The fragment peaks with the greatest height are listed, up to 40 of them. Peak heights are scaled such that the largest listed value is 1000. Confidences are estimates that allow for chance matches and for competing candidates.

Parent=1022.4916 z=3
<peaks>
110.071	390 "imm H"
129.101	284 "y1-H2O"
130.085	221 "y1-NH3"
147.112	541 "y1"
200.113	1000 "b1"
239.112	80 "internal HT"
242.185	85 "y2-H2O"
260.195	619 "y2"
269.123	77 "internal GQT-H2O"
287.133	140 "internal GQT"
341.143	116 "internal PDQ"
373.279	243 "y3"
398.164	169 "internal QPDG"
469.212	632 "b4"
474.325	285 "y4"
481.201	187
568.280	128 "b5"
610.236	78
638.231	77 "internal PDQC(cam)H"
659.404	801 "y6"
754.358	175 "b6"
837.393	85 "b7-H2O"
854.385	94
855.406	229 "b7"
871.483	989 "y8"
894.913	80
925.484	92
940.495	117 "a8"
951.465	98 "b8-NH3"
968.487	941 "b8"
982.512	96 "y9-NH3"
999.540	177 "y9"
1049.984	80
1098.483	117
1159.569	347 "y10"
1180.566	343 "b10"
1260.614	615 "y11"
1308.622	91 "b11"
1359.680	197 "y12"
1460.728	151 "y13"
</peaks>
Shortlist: {"(carb)-RPGDVWTLPDQC(cam)HTVTC(cam)QPDGQTLLK": "99%"}
Chemical formula: C130H205N39O43S2
Calculated mass: 3064.4495 Da
Error: +1.1 ppm
Bonds covered: 19 of 25
Protein: von Willebrand factor (VWF, P04275)
Location: 1888-1913
Observed mass: 3064.453 Da
Order taken from the database: P2-D4, P9-D10, C12-H13, P19-D20, G21-Q22

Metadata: Species sampled: Homo sapiens. Conditions of this sample: clinical group: histologically normal; time: adult; material: platelets; extract: basic reversed-phase peptide fractionation; method: basic reversed-phase fractionation, LTQ Orbitrap Velos; fraction: 12. Cleavage enzyme: trypsin. The peptide ions were fragmented by HCD.